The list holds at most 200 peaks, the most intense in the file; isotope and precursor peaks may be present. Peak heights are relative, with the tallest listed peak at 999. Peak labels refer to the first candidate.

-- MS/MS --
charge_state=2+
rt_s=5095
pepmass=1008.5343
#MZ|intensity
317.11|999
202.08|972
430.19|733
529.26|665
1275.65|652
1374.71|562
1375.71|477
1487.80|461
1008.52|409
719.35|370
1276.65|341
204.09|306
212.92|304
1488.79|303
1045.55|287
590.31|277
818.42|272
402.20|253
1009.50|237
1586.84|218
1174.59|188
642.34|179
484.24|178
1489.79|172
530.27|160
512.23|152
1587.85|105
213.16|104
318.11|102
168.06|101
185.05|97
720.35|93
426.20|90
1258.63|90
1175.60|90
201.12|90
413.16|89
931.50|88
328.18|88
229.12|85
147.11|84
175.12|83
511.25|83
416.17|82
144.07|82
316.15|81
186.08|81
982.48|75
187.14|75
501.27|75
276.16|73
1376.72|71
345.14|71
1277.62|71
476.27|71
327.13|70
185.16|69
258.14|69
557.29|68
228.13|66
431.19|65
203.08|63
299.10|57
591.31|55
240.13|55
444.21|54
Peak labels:
147.11: y1 +K
276.16: y2 +E
476.27: y4 +TV
590.31: y5 +N
719.35: y6 +E
818.42: y7 +V
931.50: y8 +I
1045.55: y9 +N
1174.59: y10 +E
1275.65: y11 +T
1374.71: y12 +V
1487.80: y13 +I
1586.84: y14 +V
202.08: b2 +NS
317.11: b3 +D
430.19: b4 +I
529.26: b5 +V
642.34: b6 +I
258.14: y2-H2O
1258.63: y11-NH3
185.05: b2-NH3
299.10: b3-H2O
413.16: b4-NH3
511.25: b5-H2O
512.23: b5-NH3
402.20: a4
501.27: a5
1008.52: parent++
185.16: int. IV-CO
201.12: int. VT
213.16: int. IV
228.13: int. NI
229.12: int. DI
316.15: int. SDI
328.18: int. DIV
444.21: int. VTEN
203.08: b2 isotope
318.11: b3 isotope
431.19: b4 isotope
530.27: b5 isotope
591.31: y5 isotope
720.35: y6 isotope
1175.60: y10 isotope
1276.65: y11 isotope
1375.71: y12 isotope
1376.72: y12 2nd isotope
1488.79: y13 isotope
1489.79: y13 2nd isotope
1587.85: y14 isotope
Possible identities:
1. NSDIVIVTENIVENTVEK, 90%
PTMs: none
Theoretical neutral mass: 2015.0423 Da
Precursor mass error: +5.8 ppm
Bonds covered: 15 of 17
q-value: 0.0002
Source protein: Uncharacterized protein (DPMN_117771, A0A9D4JPL9)
Residues: 520-537
Organism: Dreissena polymorpha
Neutral mass: 2015.054 Da

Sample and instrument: Taxon: Dreissena polymorpha. enzyme=trypsin. Source instrument: Q Exactive HF.